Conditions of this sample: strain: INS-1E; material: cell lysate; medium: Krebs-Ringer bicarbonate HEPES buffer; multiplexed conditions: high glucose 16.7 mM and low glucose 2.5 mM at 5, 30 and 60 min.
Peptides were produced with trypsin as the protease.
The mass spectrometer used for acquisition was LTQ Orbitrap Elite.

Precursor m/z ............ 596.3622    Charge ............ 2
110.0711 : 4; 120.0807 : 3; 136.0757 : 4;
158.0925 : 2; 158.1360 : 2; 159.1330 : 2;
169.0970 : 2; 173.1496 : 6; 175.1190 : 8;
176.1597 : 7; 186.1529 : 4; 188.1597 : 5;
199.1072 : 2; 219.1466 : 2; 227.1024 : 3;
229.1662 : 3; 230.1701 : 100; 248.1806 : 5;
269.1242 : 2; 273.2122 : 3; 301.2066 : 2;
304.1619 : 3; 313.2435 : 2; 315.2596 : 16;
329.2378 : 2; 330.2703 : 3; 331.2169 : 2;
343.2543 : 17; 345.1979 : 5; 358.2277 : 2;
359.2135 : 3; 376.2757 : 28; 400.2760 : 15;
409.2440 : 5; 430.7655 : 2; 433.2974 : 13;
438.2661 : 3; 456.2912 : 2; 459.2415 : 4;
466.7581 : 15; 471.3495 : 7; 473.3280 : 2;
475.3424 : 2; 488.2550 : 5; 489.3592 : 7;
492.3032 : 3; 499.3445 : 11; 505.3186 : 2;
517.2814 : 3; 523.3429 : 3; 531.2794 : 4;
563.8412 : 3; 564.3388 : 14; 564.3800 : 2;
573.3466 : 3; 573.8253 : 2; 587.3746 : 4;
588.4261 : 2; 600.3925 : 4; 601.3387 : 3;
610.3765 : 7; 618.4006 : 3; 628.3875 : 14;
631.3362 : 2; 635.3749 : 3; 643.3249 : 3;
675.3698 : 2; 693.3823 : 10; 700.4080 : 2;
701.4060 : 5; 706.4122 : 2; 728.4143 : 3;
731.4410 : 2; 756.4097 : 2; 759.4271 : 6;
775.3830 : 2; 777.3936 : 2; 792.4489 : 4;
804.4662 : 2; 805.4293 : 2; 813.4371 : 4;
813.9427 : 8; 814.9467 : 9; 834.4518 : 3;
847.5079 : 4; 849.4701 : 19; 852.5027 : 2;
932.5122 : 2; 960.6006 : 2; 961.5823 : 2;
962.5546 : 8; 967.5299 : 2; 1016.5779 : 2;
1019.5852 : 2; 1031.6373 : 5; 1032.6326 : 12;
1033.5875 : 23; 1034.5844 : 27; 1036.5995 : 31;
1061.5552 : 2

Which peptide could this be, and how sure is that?
[TMT6plex]-LGVEMGK[TMT6plex]
Chance of being right: 99%

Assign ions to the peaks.
y1	376.28
y2	433.30
y3	564.34
y4	693.38
y5	792.45
y6	849.47
b1	343.25
b2	400.28
b3	499.34
b4	628.39
b5	759.43
y4-H2O	675.37
b4-H2O	610.38
a1	315.26
a3	471.35
a4	600.39
cleaved tag	230.17

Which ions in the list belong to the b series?
b1, b2, b3, b4 and b5.

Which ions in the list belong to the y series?
y1, y2, y3, y4, y5 and y6.